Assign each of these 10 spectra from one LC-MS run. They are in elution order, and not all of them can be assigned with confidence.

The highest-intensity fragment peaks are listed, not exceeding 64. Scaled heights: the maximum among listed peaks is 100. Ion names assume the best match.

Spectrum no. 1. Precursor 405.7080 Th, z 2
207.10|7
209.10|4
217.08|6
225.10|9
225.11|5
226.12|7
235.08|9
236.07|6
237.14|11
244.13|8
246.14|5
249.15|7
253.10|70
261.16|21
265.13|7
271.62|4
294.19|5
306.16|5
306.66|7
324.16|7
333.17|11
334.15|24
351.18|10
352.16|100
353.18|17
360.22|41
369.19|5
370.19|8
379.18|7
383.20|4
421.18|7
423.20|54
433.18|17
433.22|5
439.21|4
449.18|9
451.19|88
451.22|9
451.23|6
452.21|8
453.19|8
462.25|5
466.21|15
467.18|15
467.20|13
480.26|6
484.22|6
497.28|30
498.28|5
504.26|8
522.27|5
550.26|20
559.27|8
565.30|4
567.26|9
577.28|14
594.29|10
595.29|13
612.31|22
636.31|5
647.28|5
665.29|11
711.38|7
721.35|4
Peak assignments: no ion series assigned
What it could be: no peptide assigned

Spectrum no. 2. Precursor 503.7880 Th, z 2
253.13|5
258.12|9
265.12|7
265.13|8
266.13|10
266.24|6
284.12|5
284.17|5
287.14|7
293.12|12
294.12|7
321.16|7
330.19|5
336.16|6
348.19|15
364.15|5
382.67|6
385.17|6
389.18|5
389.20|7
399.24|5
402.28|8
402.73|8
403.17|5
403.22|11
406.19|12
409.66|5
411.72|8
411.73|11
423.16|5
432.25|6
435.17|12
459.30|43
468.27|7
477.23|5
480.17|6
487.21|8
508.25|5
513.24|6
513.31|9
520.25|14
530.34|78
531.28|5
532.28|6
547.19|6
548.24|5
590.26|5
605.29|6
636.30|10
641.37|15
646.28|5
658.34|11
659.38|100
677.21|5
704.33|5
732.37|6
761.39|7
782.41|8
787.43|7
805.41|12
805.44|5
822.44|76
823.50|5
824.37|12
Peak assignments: y(6) at 659.38; y(5) at 530.34; y(7) at 822.44; y(4) at 459.30; y(6)-H2O at 641.37; b(3) at 348.19; LYE internal at 406.19; y(7)-NH3 at 805.41; y(7)^2+ at 411.73; y(7)-NH3^2+ at 403.22; y(5)-NH3 at 513.31; y(3) at 402.28; y(8)^2+ at 468.27; b(6) at 605.29; b(4) at 477.23
What it could be:
- ALYEAGVKR (0.95)

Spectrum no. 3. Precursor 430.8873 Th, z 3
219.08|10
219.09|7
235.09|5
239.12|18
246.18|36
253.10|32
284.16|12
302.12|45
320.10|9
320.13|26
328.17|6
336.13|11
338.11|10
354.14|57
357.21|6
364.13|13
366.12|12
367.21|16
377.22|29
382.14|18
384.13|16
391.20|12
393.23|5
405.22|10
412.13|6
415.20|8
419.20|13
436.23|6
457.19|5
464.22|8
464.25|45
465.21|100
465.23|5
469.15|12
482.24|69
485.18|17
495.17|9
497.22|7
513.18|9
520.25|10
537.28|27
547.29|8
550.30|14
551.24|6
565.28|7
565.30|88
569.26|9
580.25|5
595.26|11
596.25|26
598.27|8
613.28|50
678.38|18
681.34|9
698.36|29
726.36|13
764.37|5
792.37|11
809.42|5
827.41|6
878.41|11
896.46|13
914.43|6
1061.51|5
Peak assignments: y(4)-NH3 at 465.21; b(5) at 565.30; y(4) at 482.24; y(5) at 613.28; y(5)-NH3 at 596.25; b(6) at 678.38; y(6) at 726.36; b(8) at 896.46; y(5)-H2O at 595.26; b(5)-H2O at 547.29; y(4)-H2O at 464.22; b(7) at 809.42
What it could be:
- LQEPPLMSYGR (0.65)

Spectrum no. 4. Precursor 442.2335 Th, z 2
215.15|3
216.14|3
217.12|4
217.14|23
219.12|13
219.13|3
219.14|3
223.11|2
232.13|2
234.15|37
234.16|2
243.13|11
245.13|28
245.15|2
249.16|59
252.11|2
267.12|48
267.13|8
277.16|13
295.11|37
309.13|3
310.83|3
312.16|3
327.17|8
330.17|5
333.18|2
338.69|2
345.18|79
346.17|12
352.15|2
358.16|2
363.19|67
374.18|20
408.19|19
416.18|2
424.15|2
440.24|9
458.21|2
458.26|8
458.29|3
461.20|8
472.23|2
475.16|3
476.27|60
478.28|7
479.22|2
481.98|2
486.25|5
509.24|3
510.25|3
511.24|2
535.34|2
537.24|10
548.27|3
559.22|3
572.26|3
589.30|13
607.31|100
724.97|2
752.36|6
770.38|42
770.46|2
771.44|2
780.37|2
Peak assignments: y(5) at 607.31; y(4) at 476.27; a(2) at 249.16; YM-CO internal at 267.12; y(6) at 770.38; YM internal at 295.11; y(2) at 234.15; MEL internal at 374.18; b(3) at 408.19; b(2) at 277.16; y(5)-H2O at 589.30; EL internal at 243.13; b(4) at 537.24; MELS internal at 461.20; y(4)-H2O at 458.26; y(6)-H2O at 752.36; ELS internal at 330.17; y(2)-NH3 at 217.12; y(2)-H2O at 216.14; ELS-H2O internal at 312.16; YME internal at 424.15
What it could be:
- LYMELSK (0.75)

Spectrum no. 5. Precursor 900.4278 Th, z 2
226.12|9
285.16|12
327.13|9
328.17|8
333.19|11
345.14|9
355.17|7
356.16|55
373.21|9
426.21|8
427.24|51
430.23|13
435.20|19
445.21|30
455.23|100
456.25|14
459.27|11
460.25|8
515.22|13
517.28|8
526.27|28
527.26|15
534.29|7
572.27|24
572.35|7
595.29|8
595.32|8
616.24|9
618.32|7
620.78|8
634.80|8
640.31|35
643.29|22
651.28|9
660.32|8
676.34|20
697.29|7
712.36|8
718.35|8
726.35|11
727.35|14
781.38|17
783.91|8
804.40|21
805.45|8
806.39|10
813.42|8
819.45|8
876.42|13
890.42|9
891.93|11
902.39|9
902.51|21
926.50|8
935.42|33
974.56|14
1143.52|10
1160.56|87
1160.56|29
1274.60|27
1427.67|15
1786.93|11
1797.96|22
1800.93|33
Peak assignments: b(4) at 455.23; y(9) at 1160.56; b(3) at 356.16; a(4) at 427.24; b(6) at 640.31; b(5) at 526.27; y(10) at 1274.60; y(9)-NH3^2+ at 572.27; y(6) at 804.40; y(5) at 676.34; y(3) at 435.20; y(12)-NH3 at 1427.67; PQMQQL internal at 726.35; parent-NH3^2+ at 891.93; y(9)-NH3 at 1143.52; a(3) at 328.17
What it could be:
- (-17.03)-QMIVANPQMQQLMER (0.90)

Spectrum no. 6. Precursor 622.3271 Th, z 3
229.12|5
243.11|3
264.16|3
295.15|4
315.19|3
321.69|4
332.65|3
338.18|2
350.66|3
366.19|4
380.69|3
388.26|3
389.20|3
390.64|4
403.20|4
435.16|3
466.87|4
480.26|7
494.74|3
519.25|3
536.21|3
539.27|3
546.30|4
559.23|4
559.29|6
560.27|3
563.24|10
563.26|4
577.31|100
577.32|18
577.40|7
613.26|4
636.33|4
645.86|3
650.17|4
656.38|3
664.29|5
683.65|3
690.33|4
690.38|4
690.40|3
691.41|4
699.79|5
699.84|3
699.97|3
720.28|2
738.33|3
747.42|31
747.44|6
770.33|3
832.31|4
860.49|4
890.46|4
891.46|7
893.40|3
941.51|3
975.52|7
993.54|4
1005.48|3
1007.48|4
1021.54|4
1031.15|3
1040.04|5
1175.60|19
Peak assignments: b(11) at 1175.60; y(9) at 891.46; b(6) at 690.38; y(6) at 690.40
What it could be:
- EHRPAVQRGGSSRVNSK (0.25)

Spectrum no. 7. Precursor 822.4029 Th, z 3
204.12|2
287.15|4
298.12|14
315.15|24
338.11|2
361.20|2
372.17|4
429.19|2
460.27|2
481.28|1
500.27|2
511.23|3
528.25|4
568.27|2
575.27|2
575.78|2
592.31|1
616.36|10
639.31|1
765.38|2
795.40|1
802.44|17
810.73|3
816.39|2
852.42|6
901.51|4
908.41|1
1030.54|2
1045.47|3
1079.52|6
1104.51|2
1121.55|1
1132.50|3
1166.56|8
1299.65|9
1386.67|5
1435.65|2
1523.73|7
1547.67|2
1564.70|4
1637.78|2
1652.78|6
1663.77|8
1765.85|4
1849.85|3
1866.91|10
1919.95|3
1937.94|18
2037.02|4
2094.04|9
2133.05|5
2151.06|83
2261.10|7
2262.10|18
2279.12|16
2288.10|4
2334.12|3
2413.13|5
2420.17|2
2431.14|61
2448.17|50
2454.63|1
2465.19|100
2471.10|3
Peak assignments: parent at 2465.19; y(21)-NH3 at 2262.10; y(6) at 802.44; y(21) at 2279.12; y(5) at 616.36; b(16) at 1663.77; y(21)-H2O at 2261.10; b(15) at 1564.70; y(7) at 901.51; b(17) at 1849.85; b(14) at 1435.65; y(3) at 460.27; b(11)-NH3^2+ at 568.27; y(2) at 361.20; b(15)-NH3 at 1547.67; y(8) at 1030.54; parent-H2O^3+ at 816.39
What it could be:
- WHGGVATIENSPADEVWGVVWR (0.90)

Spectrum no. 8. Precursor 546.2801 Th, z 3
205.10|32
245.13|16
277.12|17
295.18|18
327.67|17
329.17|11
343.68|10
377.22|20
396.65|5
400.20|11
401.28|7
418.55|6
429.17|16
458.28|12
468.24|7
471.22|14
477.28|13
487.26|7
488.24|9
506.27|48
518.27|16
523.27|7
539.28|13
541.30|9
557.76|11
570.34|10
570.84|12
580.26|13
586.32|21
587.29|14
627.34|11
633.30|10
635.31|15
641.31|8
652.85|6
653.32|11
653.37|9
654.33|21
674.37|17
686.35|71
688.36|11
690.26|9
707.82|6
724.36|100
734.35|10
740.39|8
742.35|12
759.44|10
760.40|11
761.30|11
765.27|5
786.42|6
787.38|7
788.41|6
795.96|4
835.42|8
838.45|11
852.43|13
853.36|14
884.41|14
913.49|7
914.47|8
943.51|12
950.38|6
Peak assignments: y(6) at 724.36; b(6) at 686.35; y(4) at 506.27; y(3) at 377.22; b(2) at 245.13; y(5)-H2O at 635.31; y(7) at 852.43; y(5) at 653.32; y(12)-NH3^2+ at 688.36; y(4)-H2O at 488.24; b(8) at 913.49; b(4) at 487.26
What it could be:
- FPLEQAVQAFETTR (0.99)

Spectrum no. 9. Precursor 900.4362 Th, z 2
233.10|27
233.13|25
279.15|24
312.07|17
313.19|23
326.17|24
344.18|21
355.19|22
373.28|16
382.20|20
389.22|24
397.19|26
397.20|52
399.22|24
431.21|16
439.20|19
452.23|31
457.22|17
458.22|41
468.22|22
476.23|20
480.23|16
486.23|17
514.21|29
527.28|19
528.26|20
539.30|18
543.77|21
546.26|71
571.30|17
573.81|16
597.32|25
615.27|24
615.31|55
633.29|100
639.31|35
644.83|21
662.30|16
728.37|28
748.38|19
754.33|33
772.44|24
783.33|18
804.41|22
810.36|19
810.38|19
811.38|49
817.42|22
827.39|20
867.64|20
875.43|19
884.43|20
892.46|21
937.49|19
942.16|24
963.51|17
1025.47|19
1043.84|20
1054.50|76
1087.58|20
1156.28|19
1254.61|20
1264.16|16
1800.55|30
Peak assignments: b(6) at 633.29; y(8) at 1054.50; b(5) at 546.26; b(7)-H2O at 728.37; b(6)-H2O at 615.27; b(3)-H2O at 326.17; b(3) at 344.18; y(14)-NH3^2+ at 827.39; y(10) at 1254.61; b(5)-H2O at 528.26; y(6) at 810.38; b(4)-H2O at 457.22
What it could be:
- ELTMASLPFPFDFER (0.65)

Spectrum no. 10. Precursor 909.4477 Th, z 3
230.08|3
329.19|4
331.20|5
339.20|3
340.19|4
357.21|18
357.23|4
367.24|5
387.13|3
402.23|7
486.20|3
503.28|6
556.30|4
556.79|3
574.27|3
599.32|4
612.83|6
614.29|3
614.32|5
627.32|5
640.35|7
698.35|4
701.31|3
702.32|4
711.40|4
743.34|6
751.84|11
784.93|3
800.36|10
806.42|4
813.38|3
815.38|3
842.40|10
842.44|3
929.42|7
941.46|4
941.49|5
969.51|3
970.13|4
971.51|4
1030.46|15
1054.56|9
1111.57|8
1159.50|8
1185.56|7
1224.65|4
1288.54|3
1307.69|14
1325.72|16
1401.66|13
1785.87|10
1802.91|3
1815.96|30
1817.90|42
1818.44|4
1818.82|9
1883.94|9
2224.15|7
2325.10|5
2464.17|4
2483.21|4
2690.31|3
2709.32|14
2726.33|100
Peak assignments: parent at 2726.33; y(12) at 1325.72; y(12)-H2O at 1307.69; b(11) at 1401.66; b(12)^2+ at 751.84; b(15) at 1785.87; y(9) at 1054.56; y(10) at 1111.57; b(12)-NH3^2+ at 743.34; y(11)^2+ at 612.83; y(8) at 941.49; y(11) at 1224.65; y(10)^2+ at 556.30; b(11)^2+ at 701.31; y(15)-NH3^2+ at 842.44; y(7) at 813.38
What it could be:
- EHFRFAHTIDM(+15.99)TLGLKHGVDTER (0.85)

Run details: Proteolysis: trypsin. Measured on timsTOF Pro.